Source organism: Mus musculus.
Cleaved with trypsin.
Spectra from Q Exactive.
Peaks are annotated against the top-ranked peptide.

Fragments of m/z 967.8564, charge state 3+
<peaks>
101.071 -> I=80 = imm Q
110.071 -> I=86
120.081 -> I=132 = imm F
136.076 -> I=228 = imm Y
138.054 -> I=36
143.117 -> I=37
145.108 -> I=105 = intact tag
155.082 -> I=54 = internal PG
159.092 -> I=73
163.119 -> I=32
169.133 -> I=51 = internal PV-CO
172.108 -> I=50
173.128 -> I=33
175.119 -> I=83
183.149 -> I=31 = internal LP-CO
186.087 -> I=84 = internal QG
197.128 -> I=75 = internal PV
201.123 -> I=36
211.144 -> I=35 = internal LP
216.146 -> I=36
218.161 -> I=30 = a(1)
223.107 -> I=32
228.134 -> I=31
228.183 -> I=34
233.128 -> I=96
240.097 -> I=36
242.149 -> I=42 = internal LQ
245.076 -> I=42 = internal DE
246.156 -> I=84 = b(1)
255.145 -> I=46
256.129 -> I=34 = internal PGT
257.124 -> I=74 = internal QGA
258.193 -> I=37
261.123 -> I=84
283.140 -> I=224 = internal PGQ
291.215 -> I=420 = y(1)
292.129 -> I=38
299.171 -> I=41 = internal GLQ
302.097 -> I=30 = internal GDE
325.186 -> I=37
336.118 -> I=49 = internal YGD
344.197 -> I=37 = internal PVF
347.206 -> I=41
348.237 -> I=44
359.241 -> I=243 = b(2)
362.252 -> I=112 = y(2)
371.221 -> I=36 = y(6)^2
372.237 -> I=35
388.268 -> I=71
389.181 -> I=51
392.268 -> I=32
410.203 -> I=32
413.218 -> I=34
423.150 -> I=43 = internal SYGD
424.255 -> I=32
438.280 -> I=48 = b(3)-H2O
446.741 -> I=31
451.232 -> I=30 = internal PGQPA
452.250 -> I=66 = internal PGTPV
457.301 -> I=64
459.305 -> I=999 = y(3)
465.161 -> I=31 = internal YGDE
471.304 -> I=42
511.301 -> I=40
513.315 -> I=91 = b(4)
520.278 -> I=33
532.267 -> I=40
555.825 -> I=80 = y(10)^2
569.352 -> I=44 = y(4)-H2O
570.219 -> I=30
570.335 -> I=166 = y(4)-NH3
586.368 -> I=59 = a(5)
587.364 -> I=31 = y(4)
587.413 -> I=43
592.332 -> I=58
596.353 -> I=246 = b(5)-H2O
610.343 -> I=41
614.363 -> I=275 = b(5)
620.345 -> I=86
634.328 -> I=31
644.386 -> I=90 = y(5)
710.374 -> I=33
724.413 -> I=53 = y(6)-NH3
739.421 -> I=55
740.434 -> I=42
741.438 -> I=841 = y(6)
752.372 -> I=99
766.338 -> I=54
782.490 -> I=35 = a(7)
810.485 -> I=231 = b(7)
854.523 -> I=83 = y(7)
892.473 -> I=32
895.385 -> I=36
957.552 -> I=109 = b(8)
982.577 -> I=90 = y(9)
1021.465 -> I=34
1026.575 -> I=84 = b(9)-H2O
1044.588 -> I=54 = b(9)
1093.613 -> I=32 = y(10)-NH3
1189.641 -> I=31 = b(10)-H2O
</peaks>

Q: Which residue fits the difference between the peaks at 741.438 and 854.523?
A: The observed gap, 113.085, agrees with the residue mass of leucine or isoleucine (L/I), 113.084.

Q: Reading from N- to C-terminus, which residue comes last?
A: Lysine (K)

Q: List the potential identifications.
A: [+144.1021]-TLPGTPVFSYGDELGLQGALPGQPAK[+144.1021]
Certainty: 99%

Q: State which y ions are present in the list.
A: y1, y2, y3, y4, y5, y6, y7, y9 and y10.